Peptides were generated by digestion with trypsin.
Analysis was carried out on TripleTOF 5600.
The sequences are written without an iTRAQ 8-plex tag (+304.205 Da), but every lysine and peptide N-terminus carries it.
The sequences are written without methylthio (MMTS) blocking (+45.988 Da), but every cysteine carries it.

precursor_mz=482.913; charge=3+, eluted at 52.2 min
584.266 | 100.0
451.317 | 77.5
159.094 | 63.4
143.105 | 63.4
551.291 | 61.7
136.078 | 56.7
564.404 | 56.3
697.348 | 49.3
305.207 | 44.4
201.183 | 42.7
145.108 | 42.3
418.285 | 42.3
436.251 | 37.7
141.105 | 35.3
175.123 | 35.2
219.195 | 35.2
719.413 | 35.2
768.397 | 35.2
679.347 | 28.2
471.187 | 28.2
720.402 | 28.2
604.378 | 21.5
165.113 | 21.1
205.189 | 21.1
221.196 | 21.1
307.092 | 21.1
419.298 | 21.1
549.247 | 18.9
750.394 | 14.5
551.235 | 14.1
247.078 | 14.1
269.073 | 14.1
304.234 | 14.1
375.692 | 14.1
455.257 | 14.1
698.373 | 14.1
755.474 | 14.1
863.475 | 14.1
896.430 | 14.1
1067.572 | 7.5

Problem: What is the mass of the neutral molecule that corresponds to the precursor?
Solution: With 1.00728 as the proton mass, (m/z − 1.00728) × 3 = 1445.717 Da.

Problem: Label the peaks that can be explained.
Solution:
471.187,y3
584.266,y4
697.348,y5
768.397,y6
896.430,y7
436.251,b1
679.347,b3
863.475,b5
307.092,y2-NH3

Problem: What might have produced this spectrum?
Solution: MDQAIIFCR (prob. 99%)

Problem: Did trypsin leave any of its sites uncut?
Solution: Zero missed sites.

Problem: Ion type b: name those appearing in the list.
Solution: b1, b3 and b5.